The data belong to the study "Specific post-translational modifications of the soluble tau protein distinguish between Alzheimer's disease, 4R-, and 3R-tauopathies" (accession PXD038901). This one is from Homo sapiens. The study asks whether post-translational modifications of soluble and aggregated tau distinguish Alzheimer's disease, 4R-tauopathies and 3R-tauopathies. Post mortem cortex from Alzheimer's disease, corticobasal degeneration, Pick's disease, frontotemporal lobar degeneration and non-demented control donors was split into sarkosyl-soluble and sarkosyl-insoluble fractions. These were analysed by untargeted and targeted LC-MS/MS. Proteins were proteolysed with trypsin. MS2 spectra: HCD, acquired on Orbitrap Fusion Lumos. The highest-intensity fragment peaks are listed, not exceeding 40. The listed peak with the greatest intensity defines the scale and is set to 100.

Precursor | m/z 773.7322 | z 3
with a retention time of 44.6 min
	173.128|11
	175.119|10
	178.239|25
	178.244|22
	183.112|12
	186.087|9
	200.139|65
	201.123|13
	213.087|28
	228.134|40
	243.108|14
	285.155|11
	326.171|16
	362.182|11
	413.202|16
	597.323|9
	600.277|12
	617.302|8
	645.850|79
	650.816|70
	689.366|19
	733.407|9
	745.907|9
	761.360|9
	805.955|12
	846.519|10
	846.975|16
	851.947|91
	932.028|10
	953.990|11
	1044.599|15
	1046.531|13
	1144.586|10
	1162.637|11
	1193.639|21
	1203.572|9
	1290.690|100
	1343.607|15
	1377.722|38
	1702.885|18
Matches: {"NLGQGFPDISPPTYVKEELSK": 0.90}
Elemental formula: C105H163N25O34
Mass error: -2.0 ppm
Share of listed intensity explained: 73%
Backbone bonds with an ion: 9 of 20
Protein's organism: Homo sapiens
Specificity: one end was not made by the enzyme
Residues whose order the peaks leave open: N1-L2, G5-F6, P7-D8, P12-V15, K16-K21
Identified fragments: internal IS-28 (173.128) | internal IS-18 (183.112) | internal GQ (186.087) | a2 (200.139) | internal IS (201.123) | internal PD (213.087) | b2 (228.134) | internal GQG (243.108) | b3 (285.155) | internal PDI (326.171) | internal PDIS (413.202) | y10^2 (597.323) | b6-17 (600.277) | b6 (617.302) | y11^2 (645.850) | y12^2 (689.366) | y6 (733.407) | y13^2 (745.907) | y15^2 (851.947) | y17^2 (953.990) | y19^2 (1046.531) | y10 (1193.639) | y11 (1290.690) | y12 (1377.722) | y15 (1702.885)